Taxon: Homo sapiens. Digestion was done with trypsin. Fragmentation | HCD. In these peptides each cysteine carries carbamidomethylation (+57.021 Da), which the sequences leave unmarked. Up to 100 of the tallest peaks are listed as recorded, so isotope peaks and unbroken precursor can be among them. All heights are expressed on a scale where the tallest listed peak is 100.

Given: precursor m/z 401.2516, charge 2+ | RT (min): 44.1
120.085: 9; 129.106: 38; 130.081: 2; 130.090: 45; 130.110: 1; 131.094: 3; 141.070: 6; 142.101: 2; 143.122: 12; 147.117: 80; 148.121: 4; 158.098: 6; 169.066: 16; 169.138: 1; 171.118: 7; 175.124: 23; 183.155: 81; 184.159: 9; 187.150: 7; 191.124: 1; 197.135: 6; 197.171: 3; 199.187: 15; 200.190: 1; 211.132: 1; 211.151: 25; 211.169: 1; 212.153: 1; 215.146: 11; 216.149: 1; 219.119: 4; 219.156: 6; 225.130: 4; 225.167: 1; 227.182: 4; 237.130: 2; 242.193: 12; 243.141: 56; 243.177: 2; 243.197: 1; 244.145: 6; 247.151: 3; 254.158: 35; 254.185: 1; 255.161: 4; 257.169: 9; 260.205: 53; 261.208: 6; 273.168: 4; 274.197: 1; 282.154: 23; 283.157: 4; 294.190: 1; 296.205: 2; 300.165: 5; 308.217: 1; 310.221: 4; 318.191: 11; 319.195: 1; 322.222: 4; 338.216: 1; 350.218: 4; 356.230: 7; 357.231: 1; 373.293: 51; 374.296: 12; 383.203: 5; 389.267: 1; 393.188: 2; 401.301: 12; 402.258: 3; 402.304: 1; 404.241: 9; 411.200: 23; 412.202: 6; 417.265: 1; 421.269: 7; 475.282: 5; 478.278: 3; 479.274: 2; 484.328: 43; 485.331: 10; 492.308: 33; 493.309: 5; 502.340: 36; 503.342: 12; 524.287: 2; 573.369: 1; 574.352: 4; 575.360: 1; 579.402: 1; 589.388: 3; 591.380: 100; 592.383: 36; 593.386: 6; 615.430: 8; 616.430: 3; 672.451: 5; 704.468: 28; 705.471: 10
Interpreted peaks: no assignments
Sequence: PIVAFVR
Probability: 45%
Alternative assignments: none close
Observed mass: 800.489 Da